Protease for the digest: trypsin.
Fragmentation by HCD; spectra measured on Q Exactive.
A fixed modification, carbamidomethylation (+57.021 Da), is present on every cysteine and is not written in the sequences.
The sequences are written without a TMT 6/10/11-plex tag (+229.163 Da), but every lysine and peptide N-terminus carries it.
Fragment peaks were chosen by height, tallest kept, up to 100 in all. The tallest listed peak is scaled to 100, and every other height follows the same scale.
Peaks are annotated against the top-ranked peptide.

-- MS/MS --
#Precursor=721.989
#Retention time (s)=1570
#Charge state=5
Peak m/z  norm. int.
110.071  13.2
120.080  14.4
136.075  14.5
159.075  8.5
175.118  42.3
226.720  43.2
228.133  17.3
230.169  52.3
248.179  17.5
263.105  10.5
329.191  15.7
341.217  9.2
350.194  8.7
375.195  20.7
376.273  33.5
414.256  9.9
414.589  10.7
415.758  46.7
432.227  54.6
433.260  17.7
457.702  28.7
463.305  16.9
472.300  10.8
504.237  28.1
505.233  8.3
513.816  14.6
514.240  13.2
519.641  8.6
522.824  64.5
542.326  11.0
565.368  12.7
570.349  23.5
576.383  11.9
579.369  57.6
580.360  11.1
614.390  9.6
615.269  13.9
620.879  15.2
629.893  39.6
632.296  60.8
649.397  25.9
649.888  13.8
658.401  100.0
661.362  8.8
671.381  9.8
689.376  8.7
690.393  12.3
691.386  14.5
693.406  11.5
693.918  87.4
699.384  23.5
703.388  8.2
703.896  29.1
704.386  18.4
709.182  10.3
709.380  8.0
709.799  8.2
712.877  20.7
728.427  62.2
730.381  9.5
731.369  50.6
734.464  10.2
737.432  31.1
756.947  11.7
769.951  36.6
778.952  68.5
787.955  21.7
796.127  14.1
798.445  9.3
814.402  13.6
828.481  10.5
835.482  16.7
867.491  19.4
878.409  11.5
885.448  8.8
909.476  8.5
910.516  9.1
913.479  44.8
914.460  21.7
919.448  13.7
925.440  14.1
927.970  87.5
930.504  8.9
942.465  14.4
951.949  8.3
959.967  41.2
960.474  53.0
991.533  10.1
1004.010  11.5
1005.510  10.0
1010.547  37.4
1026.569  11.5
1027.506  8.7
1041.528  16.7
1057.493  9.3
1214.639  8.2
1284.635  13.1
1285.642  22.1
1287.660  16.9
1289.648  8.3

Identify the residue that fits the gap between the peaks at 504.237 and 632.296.
gap=128.059; residue=glutamine (Q); residue mass=128.059

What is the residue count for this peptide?
Residues: 26.

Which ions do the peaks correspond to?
[(175.118, "y1"), (375.195, "y3"), (504.237, "y4"), (632.296, "y5"), (731.369, "y6"), (959.967, "y14²⁺"), (415.758, "b3²⁺"), (472.300, "b4²⁺"), (522.824, "b5²⁺"), (579.369, "b6²⁺"), (629.893, "b7²⁺"), (658.401, "b8²⁺"), (693.918, "b9²⁺"), (737.432, "b10²⁺"), (787.955, "b11²⁺"), (796.127, "b16³⁺"), (867.491, "b18³⁺"), (615.269, "y5-NH3"), (814.402, "y7-CH4SO"), (942.465, "y8-CH4SO"), (1057.493, "y9-CH4SO"), (927.970, "y14-CH4SO²⁺"), (513.816, "b5-H2O²⁺"), (620.879, "b7-H2O²⁺"), (649.397, "b8-H2O²⁺"), (649.888, "b8-NH3²⁺"), (728.427, "b10-H2O²⁺"), (778.952, "b11-H2O²⁺"), (709.182, "p-CH4SO⁵⁺"), (159.075, "TG internal"), (228.133, "VQ internal"), (570.349, "PKD internal"), (699.384, "PKDE internal"), (798.445, "PKDEV internal"), (913.479, "PKDEVD internal"), (230.169, "intact tag"), (505.233, "y4 13C"), (709.380, "p-CH4SO⁵⁺ 13C"), (960.474, "y14²⁺ 13C")]

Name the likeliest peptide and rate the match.
KQDITITGASTLPKDEVDQM(ox)VQEAER
Certainty: almost certain